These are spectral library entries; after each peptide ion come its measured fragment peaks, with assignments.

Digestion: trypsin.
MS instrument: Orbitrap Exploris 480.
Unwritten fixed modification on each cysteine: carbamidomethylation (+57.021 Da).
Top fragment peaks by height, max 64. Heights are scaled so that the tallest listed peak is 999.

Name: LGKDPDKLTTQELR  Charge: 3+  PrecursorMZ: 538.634
129.102 510
171.113 48 b2
175.119 76 y1
185.092 34 DP-CO internal
186.124 181 GK internal
213.087 53 DP internal
226.119 47
244.129 52 KD internal
276.167 35
283.141 27
285.228 34
288.203 160 y2
299.207 27 b3
301.151 85 GKD internal
328.114 35 DPD internal
329.194 30
341.182 135 KDP internal
396.224 30 b4-H2O
414.235 246 b4
417.245 68 y3
436.255 44
454.265 91 PDKL internal
456.208 68 KDPD internal
513.230 28
528.275 26 y4-NH3
545.304 187 y4
555.317 25 PDKLT internal
569.293 39
584.300 30
626.314 57 b6
641.326 99
643.340 24
645.336 32
646.351 440 y5
703.375 42
711.378 28 b13-H2O++
729.392 29 y6-H2O
736.397 82 b7-H2O
747.399 972 y6
754.409 174 b7
839.500 51 a8
842.475 26 y7-H2O
843.467 26
849.481 58 b8-H2O
855.458 56
860.483 490 y7
867.492 49 b8
970.567 32 y8-H2O
988.578 282 y8
1085.593 23 y9-H2O
1103.601 168 y9
1164.638 50
1182.641 164 y10-H2O
1200.656 999 y10
1297.671 80 y11-H2O
1315.683 433 y11
1426.755 40 y12-NH3
1443.778 152 y12
1464.779 28
1482.785 62 y13-H2O
1500.799 685 y13
1577.860 38
1595.871 63
1613.882 157 precursor
Confidence: 99%